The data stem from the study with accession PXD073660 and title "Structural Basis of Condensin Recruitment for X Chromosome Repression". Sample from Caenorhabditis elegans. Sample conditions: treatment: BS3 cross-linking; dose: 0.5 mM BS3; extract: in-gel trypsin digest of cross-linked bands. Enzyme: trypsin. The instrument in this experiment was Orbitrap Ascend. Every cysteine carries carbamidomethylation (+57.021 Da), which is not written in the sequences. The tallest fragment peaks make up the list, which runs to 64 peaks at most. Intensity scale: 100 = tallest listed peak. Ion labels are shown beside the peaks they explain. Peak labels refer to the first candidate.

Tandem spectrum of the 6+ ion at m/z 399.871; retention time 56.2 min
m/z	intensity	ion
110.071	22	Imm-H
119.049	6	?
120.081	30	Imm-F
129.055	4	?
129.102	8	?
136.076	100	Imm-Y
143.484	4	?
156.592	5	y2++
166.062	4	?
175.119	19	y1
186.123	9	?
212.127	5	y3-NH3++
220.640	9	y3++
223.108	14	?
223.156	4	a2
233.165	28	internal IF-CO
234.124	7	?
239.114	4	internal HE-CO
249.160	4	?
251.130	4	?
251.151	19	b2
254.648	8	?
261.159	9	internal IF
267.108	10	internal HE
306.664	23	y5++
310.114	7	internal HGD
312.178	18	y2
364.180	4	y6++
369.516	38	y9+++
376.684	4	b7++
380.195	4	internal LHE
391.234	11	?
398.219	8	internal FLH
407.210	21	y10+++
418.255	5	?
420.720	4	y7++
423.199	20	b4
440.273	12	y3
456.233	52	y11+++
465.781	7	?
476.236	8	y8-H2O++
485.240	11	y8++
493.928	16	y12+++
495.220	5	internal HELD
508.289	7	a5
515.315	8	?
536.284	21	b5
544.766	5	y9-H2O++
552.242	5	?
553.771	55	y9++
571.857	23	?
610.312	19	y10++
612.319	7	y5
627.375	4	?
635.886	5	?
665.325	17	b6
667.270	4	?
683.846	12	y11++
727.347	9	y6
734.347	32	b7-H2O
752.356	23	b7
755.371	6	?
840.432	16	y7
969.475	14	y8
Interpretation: IHGDLESYIFLHELDGDKHR
Estimated probability: 99%
Alternatives: none in contention
PTMs: none
Elemental formula: C107H160N30O33
Bonds covered: 16 of 19
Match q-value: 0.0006
Source protein: Condensin complex subunit capg-1 (capg-1, G5EFJ4)
Species: Caenorhabditis elegans
Measured neutral mass: 2393.182 Da
Residues the ladder does not order: I1-H2, G3-D4, G16-D17